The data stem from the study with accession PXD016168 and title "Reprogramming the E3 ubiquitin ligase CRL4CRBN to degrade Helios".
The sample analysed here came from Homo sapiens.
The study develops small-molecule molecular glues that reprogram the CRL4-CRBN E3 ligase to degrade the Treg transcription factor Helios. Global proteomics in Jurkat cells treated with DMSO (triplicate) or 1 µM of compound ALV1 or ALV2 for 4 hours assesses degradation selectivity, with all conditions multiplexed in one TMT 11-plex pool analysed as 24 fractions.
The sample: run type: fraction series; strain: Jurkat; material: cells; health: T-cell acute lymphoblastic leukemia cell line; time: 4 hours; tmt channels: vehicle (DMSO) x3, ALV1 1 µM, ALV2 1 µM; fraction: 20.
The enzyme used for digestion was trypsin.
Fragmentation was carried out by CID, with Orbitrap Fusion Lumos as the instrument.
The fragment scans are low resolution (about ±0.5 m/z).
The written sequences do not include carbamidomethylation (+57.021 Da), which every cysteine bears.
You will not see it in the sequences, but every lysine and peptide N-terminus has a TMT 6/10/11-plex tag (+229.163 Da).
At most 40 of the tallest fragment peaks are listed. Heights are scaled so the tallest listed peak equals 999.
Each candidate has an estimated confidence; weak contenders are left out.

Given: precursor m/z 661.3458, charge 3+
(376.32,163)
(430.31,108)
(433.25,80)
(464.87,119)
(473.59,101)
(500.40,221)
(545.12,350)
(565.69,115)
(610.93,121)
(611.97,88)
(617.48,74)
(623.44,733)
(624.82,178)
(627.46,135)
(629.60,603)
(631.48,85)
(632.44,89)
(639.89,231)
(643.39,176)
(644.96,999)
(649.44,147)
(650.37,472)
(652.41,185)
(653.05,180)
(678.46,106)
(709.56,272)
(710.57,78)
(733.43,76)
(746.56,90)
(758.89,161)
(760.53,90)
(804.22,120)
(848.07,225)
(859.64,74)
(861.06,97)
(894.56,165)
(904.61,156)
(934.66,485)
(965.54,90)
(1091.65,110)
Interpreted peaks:
y7	894.56
y8	965.54
b5	760.53
b6	859.64
b9²⁺	545.12
b10²⁺	624.82
b14²⁺	848.07
b15²⁺	904.61
b8-H2O²⁺	500.40
Leading candidate: IFVGNVSAACTSQ(deam)ELR, probability 75%
Observed mass: 1981.016 Da